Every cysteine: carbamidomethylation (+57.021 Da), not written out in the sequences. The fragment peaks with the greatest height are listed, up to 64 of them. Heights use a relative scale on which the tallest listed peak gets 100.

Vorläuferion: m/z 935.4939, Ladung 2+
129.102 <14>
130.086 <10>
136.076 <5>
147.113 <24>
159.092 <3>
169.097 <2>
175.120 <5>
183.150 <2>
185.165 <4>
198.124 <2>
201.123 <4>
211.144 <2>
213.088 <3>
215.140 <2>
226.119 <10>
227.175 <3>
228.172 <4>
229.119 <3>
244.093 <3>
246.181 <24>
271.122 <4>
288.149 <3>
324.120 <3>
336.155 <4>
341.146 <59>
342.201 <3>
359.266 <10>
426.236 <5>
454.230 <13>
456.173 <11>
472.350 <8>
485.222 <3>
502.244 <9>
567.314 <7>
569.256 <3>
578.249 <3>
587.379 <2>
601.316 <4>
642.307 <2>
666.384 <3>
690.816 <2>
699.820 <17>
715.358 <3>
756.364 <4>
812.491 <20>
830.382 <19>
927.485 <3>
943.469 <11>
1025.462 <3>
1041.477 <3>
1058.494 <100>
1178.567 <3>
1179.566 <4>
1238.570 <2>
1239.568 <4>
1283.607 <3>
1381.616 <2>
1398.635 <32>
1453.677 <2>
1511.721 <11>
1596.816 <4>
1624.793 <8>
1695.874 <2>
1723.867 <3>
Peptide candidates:
- MRVDVNDLDPQDIIVK - high, 99%
PTMs: none | Monoisotopic mass: 1868.9666 Da | Precursor mass error: +3.6 ppm | Bond coverage: 12 of 15 | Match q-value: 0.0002 | Protein: Fatty acid synthase (fasn-1, P91871) | Taxon: Caenorhabditis elegans | Order taken from the database: M1-R2, V3-D4, P10-Q11
Interpreted peaks: {"129.102": "y(1)-18", "130.086": "y(1)-17", "147.113": "y(1)", "198.124": "internal PQ-28", "201.123": "internal DL-28", "213.088": "internal DP", "226.119": "internal PQ", "227.175": "internal II", "228.172": "y(2)-18", "229.119": "internal DL", "244.093": "internal QD", "246.181": "y(2)", "271.122": "b(2)-17", "288.149": "b(2)", "341.146": "internal DPQ", "342.201": "internal DII", "359.266": "y(3)", "454.230": "internal LDPQ", "456.173": "internal DPQD", "472.350": "y(4)", "485.222": "b(4)-17", "502.244": "b(4)", "567.314": "internal PQDII", "587.379": "y(5)", "601.316": "b(5)", "642.307": "b(11)^2+", "666.384": "internal PQDIIV", "690.816": "b(12)-18^2+", "699.820": "b(12)^2+", "715.358": "b(6)", "756.364": "b(13)^2+", "812.491": "y(7)", "830.382": "b(7)", "943.469": "b(8)", "1041.477": "b(9)-17", "1058.494": "b(9)", "1283.607": "b(11)", "1381.616": "b(12)-17", "1398.635": "b(12)", "1511.721": "b(13)", "1596.816": "a(14)", "1624.793": "b(14)", "1695.874": "a(15)", "1723.867": "b(15)"}

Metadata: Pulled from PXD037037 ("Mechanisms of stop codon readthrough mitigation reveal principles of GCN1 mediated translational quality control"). The study's record names Caenorhabditis elegans and Homo sapiens. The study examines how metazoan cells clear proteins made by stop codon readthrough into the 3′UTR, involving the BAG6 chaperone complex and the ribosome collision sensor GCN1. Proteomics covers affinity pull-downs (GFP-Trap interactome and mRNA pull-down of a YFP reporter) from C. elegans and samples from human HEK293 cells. Digestion enzyme: trypsin. Note that the data were acquired on Q Exactive HF with HCD fragmentation.